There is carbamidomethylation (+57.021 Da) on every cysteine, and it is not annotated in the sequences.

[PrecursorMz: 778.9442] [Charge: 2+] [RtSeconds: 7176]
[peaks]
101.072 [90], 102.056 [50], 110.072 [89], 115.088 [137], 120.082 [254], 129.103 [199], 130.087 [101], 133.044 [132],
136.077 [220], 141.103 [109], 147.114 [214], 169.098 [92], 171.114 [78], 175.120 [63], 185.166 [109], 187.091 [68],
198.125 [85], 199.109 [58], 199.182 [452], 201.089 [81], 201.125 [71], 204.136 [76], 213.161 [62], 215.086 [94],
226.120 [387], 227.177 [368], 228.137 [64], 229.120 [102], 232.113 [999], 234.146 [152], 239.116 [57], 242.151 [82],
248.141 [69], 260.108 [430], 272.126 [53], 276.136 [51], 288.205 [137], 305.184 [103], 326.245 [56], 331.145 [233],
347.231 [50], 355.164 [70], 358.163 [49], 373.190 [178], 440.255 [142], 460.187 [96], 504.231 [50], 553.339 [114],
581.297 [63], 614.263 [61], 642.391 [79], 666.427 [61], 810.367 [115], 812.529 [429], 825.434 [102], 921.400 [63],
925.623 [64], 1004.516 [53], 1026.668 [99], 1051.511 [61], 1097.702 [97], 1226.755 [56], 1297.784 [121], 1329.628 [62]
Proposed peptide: CVAEATIPTLQLLK
Confidence: 99%
Modified residues: only the fixed ones | Chemical formula: C69H121N17O21S | Theoretical neutral mass: 1555.8644 Da | Mass error: +6.1 ppm | Explained intensity: 44% | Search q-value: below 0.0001 | Protein match: Tricalbin (TCB1, A0A1D8PEY6) | Protein positions: 986-999 | Organism: Candida albicans | Observed mass: 1555.874 Da
Assigned peaks:
101.07 immonium Q
102.06 immonium E
129.10 y(1)-H2O+
130.09 y(1)-NH3+
133.04 a(1)+
147.11 y(1)+
232.11 a(2)+
260.11 b(2)+
272.13 int AEA
331.15 b(3)+
440.26 int PTLQ
460.19 b(4)+
553.34 int PTLQL
614.26 b(6)-H2O+
666.43 int PTLQLL
812.53 y(7)+
925.62 y(8)+
1026.67 y(9)+
1097.70 y(10)+
1226.76 y(11)+
1297.78 y(12)+

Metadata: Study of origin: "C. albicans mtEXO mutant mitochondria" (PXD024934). Origin (species): Candida albicans. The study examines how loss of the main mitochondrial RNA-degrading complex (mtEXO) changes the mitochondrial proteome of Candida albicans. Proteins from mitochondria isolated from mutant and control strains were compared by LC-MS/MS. Proteolytic enzyme: trypsin. The measurements used LTQ Orbitrap Elite as the mass spectrometer and HCD for fragmentation.